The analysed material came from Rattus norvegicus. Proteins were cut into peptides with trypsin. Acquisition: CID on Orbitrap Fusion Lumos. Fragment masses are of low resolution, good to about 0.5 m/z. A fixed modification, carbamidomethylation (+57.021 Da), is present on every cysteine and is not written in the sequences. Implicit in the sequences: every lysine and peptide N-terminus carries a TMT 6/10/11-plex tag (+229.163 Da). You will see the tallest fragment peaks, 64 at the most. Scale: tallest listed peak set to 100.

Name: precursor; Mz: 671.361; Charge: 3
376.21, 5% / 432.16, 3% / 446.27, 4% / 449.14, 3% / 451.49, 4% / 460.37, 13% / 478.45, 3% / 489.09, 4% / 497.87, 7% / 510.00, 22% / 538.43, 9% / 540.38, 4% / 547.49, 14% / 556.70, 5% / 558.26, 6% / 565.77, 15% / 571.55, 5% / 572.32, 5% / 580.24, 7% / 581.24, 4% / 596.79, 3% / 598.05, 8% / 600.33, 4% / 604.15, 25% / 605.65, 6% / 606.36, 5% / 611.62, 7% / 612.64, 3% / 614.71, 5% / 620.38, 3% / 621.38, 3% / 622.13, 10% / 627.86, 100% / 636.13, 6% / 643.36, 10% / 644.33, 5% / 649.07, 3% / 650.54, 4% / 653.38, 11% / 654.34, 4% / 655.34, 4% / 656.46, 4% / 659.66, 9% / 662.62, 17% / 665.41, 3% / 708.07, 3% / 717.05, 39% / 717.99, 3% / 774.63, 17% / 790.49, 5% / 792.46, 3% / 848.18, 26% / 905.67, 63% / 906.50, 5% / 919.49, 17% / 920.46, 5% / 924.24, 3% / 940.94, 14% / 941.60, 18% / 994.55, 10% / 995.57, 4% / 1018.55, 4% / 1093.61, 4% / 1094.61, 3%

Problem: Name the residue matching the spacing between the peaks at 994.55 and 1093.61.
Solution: The difference is 99.06, which corresponds to valine (V), residue mass 99.07.

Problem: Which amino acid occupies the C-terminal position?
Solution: It is leucine or isoleucine (L/I).

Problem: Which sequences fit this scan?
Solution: EIGNFEVGKDFDAL
Conf.: confident

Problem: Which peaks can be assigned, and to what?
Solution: b12++ (905.67), b9++ (717.05), b11++ (848.18), b7++ (510.00), b10++ (774.63), b6+ (919.49), y8++ (547.49), b13++ (940.94), b6++ or y6-H2O++ (460.37), y7+ (994.55), b4+ (643.36), b8++ or y8-H2O++ (538.43), y5+ (580.24), y7++ (497.87), b5+ (790.49), b4+ 13C (644.33), b7+ (1018.55), y7+ 13C (995.57), y8+ (1093.61), y5+ 13C (581.24), y8+ 13C (1094.61)

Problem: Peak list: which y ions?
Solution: y5, y7 and y8.